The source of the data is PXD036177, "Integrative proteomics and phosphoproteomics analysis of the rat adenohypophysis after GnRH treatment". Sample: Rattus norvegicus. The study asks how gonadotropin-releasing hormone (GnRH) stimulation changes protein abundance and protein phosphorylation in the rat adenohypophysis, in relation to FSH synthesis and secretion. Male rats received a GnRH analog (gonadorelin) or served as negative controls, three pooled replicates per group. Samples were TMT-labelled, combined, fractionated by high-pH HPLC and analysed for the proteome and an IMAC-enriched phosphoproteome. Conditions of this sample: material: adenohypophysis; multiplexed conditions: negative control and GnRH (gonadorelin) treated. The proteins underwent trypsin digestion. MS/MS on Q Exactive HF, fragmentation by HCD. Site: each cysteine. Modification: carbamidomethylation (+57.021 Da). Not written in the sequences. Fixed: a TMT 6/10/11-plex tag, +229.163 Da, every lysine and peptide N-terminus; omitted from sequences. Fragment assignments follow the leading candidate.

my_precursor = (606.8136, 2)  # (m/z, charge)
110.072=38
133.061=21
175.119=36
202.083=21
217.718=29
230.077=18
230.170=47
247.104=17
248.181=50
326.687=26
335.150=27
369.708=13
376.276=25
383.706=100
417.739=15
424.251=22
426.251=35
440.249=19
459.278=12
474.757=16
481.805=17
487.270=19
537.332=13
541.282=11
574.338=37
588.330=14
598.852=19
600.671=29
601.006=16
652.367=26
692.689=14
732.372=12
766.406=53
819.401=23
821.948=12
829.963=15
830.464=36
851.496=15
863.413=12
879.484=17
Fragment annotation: {"133.06": "y1", "247.10": "y2", "424.25": "b2", "537.33": "b3", "652.37": "b4", "326.69": "b4^2", "766.41": "b5", "383.71": "b5^2", "879.48": "b6", "440.25": "b6^2", "230.08": "y2-NH3", "474.76": "b7-H2O^2", "851.50": "a6", "110.07": "imm H", "230.17": "tag ion"}
Match: GHLDNISNN - very strong, 99%
PTMs: only the fixed ones; Theoretical neutral mass: 1211.6098 Da; Precursor error: +2.4 ppm; Matched intensity: 45%; Cleavages seen: 7 of 8; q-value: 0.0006; From protein: Aconitate hydratase, mitochondrial (Aco2, Q9ER34); Position in protein: 608-616; Protein's organism: Rattus norvegicus; Neutral mass: 1211.613 Da; Cleavage: one end was not made by the enzyme